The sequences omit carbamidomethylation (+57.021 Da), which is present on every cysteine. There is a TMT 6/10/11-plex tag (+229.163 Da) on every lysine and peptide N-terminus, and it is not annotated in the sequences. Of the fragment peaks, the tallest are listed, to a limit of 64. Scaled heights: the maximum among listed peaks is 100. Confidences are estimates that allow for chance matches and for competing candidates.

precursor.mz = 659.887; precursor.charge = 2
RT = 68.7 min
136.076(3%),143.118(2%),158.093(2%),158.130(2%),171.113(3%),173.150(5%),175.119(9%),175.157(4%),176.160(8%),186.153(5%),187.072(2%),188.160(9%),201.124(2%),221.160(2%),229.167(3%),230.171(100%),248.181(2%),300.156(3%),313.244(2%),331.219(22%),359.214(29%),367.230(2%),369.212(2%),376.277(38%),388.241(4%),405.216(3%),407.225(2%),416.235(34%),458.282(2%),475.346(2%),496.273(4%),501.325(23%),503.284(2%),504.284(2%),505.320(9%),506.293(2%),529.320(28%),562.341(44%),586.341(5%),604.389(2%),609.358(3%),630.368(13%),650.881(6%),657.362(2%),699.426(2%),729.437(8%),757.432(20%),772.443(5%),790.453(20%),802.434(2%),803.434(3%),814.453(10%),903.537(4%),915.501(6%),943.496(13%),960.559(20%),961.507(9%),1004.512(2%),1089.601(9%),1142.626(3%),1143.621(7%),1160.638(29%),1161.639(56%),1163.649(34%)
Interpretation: EGIEVGEK
Conf.: very strong
Modified residues: only the fixed ones; Explained intensity: 63%; From protein: Periaxin (Prx, O55103); Protein positions: 1252-1259; Species: Mus musculus
Peaks accounted for:
mz,ion
230.171,cleaved tag
562.341,y3
376.277,y1
416.235,b2
359.214,b1
529.320,b3
501.325,a3
331.219,a1
790.453,y5
960.559,y7
757.432,b5
943.496,b7
814.453,b6
505.320,y2
729.437,a5
915.501,a7
650.881,precursor-H2O 2+
772.443,y5-H2O
903.537,y6
388.241,a2
300.156,GIE internal
171.113,GI internal
143.118,GI-CO internal
187.072,GE internal

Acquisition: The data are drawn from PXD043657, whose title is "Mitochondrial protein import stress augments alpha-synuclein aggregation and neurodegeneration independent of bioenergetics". Species sampled: Mus musculus. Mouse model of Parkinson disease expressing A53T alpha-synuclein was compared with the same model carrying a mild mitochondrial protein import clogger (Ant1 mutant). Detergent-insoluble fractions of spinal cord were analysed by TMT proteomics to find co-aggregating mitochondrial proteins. The sample: material: spinal cord, Triton X-100 insoluble fraction; extract: 0.5% Triton X-100 insoluble fraction. The sample was digested using trypsin. Spectrometer: Orbitrap Fusion Lumos.